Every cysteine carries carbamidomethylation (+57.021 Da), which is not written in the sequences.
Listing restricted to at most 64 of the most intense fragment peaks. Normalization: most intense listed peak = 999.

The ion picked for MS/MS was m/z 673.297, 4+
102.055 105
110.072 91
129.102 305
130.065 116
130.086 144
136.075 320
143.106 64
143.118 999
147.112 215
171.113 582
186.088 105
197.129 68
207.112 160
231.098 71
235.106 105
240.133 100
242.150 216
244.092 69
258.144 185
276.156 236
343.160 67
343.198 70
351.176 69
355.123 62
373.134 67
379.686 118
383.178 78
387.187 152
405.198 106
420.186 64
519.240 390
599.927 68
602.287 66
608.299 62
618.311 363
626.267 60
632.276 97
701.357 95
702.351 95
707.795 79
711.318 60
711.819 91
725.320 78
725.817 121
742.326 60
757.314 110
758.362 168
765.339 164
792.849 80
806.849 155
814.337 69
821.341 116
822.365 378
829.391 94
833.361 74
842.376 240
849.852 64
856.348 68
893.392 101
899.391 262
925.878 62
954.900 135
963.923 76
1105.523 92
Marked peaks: 147.11 = y1, 276.16 = y2, 405.20 = y3, 519.24 = y4, 618.31 = y5, 765.34 = y6, 383.18 = y6²⁺, 822.37 = y7, 893.39 = y8, 171.11 = b2, 242.15 = b3, 343.20 = b4, 632.28 = b12²⁺, 725.32 = b13²⁺, 806.85 = b14²⁺, 842.38 = b15²⁺, 899.39 = b16²⁺, 599.93 = b16³⁺, 129.10 = y1-H2O, 130.09 = y1-NH3, 258.14 = y2-H2O, 387.19 = y3-H2O, 351.18 = y6-CH4SO²⁺, 758.36 = y7-CH4SO, 833.36 = b15-H2O²⁺, 954.90 = b18-NH3²⁺, 143.12 = a2, 186.09 = int(AN), 207.11 = int(YA-CO), 231.10 = int(TE), 235.11 = int(YA), 244.09 = int(NE), 343.16 = int(VNE), 355.12 = int(NEE-H2O), 373.13 = int(NEE), 420.19 = int(YANA), 102.06 = imm(E), 110.07 = imm(H), 136.08 = imm(Y), 725.82 = b13²⁺+i
Peptide matches:
  GLATEGKDHCHGWYANAGM(ox)VNEEK (prob. 99%)
PTMs: oxidation on M19 | Elemental formula: C113H168N34O39S2 | Theoretical neutral mass: 2689.1649 Da | Bonds covered: 15 of 23 | Source protein: Complement C4 (LOC106573398, A0ABM3EVL7) | Protein's organism: Salmo salar | Stretches of unproven order: G1-L2, E5-G12

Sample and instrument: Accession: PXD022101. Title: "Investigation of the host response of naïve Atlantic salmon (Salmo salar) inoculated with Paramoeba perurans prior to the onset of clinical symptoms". The sample was obtained from Salmo salar. Sample details: material: blood serum. Digestion: trypsin. MS/MS on Q Exactive, fragmentation by HCD.